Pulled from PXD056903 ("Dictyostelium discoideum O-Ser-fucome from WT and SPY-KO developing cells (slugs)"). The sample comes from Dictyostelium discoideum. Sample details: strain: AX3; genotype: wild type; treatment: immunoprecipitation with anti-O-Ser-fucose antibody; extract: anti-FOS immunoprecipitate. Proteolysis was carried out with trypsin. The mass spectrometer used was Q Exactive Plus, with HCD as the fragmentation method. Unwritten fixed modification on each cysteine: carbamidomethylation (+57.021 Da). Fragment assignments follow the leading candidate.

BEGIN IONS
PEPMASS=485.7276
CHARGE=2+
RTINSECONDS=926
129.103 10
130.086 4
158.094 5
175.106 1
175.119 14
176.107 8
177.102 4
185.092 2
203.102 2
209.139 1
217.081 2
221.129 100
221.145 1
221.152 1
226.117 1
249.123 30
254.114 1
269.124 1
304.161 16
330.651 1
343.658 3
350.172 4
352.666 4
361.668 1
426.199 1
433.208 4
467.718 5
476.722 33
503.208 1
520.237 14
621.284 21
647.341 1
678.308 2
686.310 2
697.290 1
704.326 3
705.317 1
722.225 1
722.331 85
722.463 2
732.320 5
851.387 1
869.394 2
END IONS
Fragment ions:
y1+ 175.119
y2+ 304.161
y3+ 433.208
y4+ 520.237
y5+ 621.284
y6+ 722.331
y6++ 361.668
y7+ 869.394
b2+ 249.123
b3+ 350.172
y1-NH3+ 158.094
y4-NH3+ 503.208
y6-H2O+ 704.326
y6-H2O++ 352.666
y7-H2O+ 851.387
y7-H2O++ 426.199
a2+ 221.129
p-H2O++ 476.722
internal-TT-CO 175.106
internal-TT-H2O 185.092
internal-TT 203.102
internal-SE 217.081
Interpretation: TFTTSEER
Match probability: 99%
Alternatives: none close
Formula: C40H63N11O17 | Theoretical neutral mass: 969.4403 Da | Precursor error: +0.3 ppm | Explained intensity: 85% | Bonds covered: 7 of 7 | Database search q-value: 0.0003 | Protein match: Nuclear pore complex protein nup54 (nup54, Q55BX5) | Residues: 344-351 | Observed mass: 969.441 Da